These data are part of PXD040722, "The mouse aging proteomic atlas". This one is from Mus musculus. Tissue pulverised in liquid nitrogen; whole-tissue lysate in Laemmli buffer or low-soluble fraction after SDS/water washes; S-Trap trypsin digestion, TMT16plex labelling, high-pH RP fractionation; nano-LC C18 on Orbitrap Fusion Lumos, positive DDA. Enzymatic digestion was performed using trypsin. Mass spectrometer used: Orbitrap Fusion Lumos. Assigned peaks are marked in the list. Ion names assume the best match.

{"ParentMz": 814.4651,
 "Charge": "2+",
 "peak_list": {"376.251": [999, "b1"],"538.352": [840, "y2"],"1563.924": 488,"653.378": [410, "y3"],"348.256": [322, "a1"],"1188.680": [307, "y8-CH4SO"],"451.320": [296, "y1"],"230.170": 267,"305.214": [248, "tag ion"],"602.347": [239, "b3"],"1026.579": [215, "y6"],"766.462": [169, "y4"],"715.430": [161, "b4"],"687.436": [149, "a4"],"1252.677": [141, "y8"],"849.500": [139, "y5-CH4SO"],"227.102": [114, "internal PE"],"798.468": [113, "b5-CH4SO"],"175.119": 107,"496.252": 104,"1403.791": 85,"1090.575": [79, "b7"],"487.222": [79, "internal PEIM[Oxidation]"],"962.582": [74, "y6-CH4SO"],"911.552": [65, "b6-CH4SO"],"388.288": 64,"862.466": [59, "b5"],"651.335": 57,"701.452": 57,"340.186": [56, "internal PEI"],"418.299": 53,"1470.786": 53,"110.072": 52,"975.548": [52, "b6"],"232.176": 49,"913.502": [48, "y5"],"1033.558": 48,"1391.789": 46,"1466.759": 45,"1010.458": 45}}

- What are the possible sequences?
  [TMTpro]-APEIM[Oxidation]LN[Deamidated]SK[TMTpro] (99%)